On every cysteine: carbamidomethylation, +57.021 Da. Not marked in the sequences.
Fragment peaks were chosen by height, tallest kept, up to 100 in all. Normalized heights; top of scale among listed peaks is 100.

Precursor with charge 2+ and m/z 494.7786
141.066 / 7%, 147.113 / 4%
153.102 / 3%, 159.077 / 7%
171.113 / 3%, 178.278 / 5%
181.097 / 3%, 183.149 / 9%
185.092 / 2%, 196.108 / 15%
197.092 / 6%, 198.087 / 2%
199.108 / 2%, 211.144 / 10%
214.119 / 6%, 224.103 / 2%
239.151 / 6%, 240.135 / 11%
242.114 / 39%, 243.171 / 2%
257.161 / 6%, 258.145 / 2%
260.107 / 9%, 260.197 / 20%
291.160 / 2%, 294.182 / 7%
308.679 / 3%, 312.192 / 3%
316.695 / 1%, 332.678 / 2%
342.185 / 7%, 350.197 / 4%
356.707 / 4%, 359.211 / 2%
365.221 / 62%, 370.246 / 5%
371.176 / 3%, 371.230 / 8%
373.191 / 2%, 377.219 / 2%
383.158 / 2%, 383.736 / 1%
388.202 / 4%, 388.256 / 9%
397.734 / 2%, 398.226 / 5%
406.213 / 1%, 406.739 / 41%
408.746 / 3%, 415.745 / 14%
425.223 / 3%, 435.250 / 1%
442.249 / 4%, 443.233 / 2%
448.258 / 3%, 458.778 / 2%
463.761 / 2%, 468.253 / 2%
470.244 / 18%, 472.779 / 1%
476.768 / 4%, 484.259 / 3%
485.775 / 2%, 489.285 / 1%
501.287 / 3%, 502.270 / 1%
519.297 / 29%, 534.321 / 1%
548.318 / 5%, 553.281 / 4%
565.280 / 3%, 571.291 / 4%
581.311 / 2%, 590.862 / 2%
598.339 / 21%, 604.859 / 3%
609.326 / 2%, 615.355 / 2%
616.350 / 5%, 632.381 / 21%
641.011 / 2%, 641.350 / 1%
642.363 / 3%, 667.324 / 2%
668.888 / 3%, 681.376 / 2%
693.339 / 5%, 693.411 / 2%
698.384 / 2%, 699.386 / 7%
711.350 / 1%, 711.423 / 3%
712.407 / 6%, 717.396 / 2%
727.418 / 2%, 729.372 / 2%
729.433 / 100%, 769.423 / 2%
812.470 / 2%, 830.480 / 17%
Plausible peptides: {"GTTPLMQKI": "99%"}
Modified residues: none; Chemical formula: C43H77N11O13S; Calculated mass: 987.5423 Da; Matched intensity: 73%; Bond coverage: 6 of 8; From protein: Isoform 1AC of Catenin delta-1 (CTNND1, O60716-3); Protein's organism: Homo sapiens; Neutral mass: 987.543 Da; Residues the ladder does not order: G1-T2, K8-I9
Labelled peaks:
729.433,y6
365.221,y6 2+
406.739,y7-H2O 2+
242.114,b3-H2O
519.297,y4
598.339,internal-PLMQK
632.381,y5
260.197,y2
470.244,internal-PLMQ
830.480,y7
415.745,y7 2+
211.144,internal-PL
183.149,internal-PL-CO
388.256,y3
260.107,internal-MQ
371.230,y3-NH3
294.182,internal-TPL-H2O
141.066,b2-H2O
159.077,b2
342.185,internal-PLM
257.161,internal-QK
712.407,y6-NH3
370.246,y3-H2O
388.202,internal-MQK
356.707,y6-NH3 2+
181.097,internal-TP-H2O
171.113,internal-TP-CO
312.192,internal-TPL
501.287,y4-H2O
373.191,internal-LMQ
243.171,y2-NH3
485.775,precursor-H2O 2+
443.233,internal-TPLM
199.108,internal-TP
615.355,y5-NH3
812.470,y7-H2O
711.350,b7-H2O
502.270,y4-NH3
316.695,y5 2+

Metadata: Organisms in this study: Homo sapiens and Mus musculus. Conditions of this sample: genotype: JMJD5 wild type. enzyme=trypsin. Setup: Orbitrap Fusion Lumos, HCD.